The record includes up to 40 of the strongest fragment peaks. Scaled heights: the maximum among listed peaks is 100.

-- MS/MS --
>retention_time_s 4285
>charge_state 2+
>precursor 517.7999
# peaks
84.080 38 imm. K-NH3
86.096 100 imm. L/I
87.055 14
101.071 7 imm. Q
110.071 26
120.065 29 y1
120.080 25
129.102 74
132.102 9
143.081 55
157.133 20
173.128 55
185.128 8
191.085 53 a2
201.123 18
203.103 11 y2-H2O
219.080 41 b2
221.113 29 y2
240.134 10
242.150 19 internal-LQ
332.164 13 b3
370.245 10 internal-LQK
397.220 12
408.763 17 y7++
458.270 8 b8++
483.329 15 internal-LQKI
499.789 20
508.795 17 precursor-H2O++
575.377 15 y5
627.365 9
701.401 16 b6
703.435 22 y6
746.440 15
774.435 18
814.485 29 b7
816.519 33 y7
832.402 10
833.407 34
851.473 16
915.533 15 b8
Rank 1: SMLQKILTT, confident, 99%
Elemental formula: C45H83N11O14S; Monoisotopic mass: 1033.5842 Da; Mass error: +1.0 ppm; Backbone bonds with an ion: 6 of 8; Species: Homo sapiens; Order taken from the database: S1-M2, K5-I6

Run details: Taxon: Homo sapiens. The sample: run type: fraction series; strain: SK-N-MC expressing HLA-A*02:01; material: cells; health: Ewing sarcoma; treatment: interferon gamma; dose: 100 IU/mL; time: 24 h; extract: HLA class I peptides (bb7.2 immunoprecipitation); fraction: 7. Digestion: none; peptides measured without protease treatment. These are HCD spectra acquired on Orbitrap Fusion.